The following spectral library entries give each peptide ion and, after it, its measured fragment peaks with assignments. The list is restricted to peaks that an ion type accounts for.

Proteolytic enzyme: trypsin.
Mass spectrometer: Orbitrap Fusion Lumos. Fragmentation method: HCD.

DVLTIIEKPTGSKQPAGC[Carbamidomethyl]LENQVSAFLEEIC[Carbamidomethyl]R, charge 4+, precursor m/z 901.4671
120.082	21	Imm-F
187.107	15	a(2)
215.103	15	b(2)
328.187	7	b(3)
335.150	13	y(2)
411.223	12	b(4)-H2O
429.233	11	b(4)
448.231	13	y(3)
524.313	19	b(5)-H2O
542.322	9	b(5)
577.274	23	y(4)
655.407	7	b(6)
706.322	51	y(5)
751.400	6	b(21)³⁺
755.938	6	b(14)²⁺
794.077	22	b(22)³⁺
819.403	43	y(6)
827.100	6	b(23)³⁺
966.470	46	y(7)
1005.039	7	b(19)²⁺
1037.516	22	y(8)
1069.563	18	b(20)²⁺
1124.546	100	y(9)
1126.583	23	b(21)²⁺
1190.630	30	b(22)²⁺
1223.610	23	y(10)
1319.183	8	b(25)²⁺
Match probability: 99%